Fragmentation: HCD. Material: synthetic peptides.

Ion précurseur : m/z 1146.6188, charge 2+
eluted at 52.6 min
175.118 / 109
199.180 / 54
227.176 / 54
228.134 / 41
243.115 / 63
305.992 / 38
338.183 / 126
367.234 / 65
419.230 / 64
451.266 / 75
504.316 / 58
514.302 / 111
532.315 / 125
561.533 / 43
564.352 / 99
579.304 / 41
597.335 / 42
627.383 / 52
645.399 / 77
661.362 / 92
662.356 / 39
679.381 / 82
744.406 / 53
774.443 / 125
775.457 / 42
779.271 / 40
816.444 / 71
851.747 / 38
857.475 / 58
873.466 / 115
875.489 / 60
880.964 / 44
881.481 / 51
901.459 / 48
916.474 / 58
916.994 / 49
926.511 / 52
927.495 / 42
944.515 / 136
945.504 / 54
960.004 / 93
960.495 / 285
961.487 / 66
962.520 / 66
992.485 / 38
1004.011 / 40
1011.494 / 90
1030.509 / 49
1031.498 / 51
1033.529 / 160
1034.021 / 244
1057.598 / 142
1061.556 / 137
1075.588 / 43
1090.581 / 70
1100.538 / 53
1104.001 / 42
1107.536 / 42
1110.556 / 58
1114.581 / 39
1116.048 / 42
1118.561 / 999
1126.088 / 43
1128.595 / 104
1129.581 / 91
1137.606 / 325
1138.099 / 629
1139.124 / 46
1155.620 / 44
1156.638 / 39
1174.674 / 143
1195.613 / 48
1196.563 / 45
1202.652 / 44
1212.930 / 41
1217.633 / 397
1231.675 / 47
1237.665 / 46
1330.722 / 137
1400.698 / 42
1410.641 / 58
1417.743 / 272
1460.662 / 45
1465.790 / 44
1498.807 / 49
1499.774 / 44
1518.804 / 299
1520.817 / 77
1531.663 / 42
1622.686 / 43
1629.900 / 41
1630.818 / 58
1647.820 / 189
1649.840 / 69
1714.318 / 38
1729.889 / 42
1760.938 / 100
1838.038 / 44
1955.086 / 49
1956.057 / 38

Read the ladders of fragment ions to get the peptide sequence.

Precursor neutral mass is 2291.223 Da (m/z 1146.6188, charge state 2+).

Start at 19.018 (water plus a proton) and follow the y series from the C-terminus:
y1 175.118: +156.100 = R
y2 338.183: +163.065 = Y
y3 451.266: +113.083 = L/I
y4 564.352: +113.086 = L/I
y5 679.381: +115.029 = D
y6 816.444: +137.063 = H
y7 873.466: +57.022 = G
y8 960.495: +87.029 = S
y9 1061.556: +101.061 = T
y10 1118.561: +57.005 = G
y11 1217.633: +99.072 = V
y12 1330.722: +113.089 = L/I
y13 1417.743: +87.021 = S
y14 1518.804: +101.061 = T
y16 1760.938: +242.134 = possibly E + L/I, or K + N
The whole peptide (MH+) lies 531.29 above the last y ion, matching residues left unassigned

b ions read from the N-terminal end; the starting point is a proton (1.007):
b2 227.176: +226.169 = a mass that would fit L/I + L/I
b 532.315: +305.139 = residues left unassigned
b 645.399: +113.084 = L/I
b 774.443: +129.044 = E
b 875.489: +101.046 = T
b 962.520: +87.031 = S
b 1075.588: +113.068 = L/I
b 1174.674: +99.086 = V

So far the sequence reads [gap 226.169][gap 305.139]LETSLVGTSGHDLLYR, with masses in place of the unread parts. Mass does not tell L from I, so L stands for either.

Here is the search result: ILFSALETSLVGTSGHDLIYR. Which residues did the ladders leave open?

226.169: IL, 226.168 by calculation
305.139: FSA, 305.138 by calculation
Whole peptide: calculated 2291.216 Da, measured 2291.223.

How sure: 0.99
Peak annotations:
175.118	y1
338.183	y2
451.266	y3
564.352	y4
679.381	y5
816.444	y6
873.466	y7
960.495	y8
1061.556	y9
1118.561	y10
1217.633	y11
1330.722	y12
1417.743	y13
1518.804	y14
1647.820	y15
1760.938	y16
880.964	y16(2+)
916.474	y17(2+)
960.004	y18(2+)
1033.529	y19(2+)
227.176	b2
532.315	b5
645.399	b6
774.443	b7
875.489	b8
962.520	b9
1075.588	b10
1174.674	b11
1231.675	b12
1955.086	b19
661.362	y5-H2O
662.356	y5-NH3
1100.538	y10-H2O
1400.698	y13-NH3
1630.818	y15-NH3
514.302	b5-H2O
627.383	b6-H2O
857.475	b8-H2O
944.515	b9-H2O
1057.598	b10-H2O
199.180	a2
504.316	a5
1137.606	precursor-H2O(2+)
1138.099	precursor-NH3(2+)
419.230	internal LFSA